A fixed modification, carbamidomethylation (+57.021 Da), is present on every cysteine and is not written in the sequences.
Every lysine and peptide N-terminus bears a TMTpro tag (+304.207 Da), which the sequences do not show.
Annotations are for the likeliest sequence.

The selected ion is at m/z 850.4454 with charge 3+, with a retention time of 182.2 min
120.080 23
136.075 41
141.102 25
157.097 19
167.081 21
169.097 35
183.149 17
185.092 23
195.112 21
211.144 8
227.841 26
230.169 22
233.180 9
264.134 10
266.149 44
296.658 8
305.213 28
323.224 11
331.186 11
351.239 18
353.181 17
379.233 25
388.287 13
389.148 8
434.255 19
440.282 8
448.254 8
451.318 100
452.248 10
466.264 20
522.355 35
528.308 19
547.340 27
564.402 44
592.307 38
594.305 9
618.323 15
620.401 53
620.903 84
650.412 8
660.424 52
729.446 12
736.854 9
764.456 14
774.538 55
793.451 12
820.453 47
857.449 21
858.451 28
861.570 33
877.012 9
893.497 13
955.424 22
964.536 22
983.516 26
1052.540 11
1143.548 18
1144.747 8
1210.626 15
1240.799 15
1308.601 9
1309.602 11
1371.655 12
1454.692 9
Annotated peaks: 136.075 [imm(Y)] | 305.213 [intact tag] | 389.148 [CLD internal] | 434.255 [b1] | 451.318 [y1] | 522.355 [y2] | 547.340 [b2] | 650.412 [y3] | 660.424 [b3] | 764.456 [y4] | 820.453 [b4] | 893.497 [y5] | 964.536 [y6] | 983.516 [b5] | 1143.548 [b6] | 1371.655 [b8] | 1454.692 [b9-H2O]
Peptide call: ELICYCLDTIAENQAK (99%)
Modifications: only the fixed ones
Elemental formula: C98[13C]14H183N23[15N]4O35S2
Precursor error: -0.7 ppm
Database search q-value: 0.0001
Protein: DNA repair protein XRCC4 (XRCC4, Q13426)
Residues: 125-140
Species: Homo sapiens
Measured neutral mass: 2548.314 Da

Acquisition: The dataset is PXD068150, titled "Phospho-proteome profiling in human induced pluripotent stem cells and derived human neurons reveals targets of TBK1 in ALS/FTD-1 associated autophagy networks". The sample under study is from Homo sapiens. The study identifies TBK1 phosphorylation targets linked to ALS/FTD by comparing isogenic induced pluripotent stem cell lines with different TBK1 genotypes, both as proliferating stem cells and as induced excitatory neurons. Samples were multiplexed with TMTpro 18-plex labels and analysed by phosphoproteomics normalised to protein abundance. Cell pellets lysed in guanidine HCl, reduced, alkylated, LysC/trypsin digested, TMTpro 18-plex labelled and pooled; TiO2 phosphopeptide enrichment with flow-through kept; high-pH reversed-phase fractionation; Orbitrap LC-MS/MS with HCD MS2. Conditions of this sample: method: TMTpro 18-plex, Orbitrap HCD MS2. Protein digestion was performed with trypsin. The fragmentation method was HCD.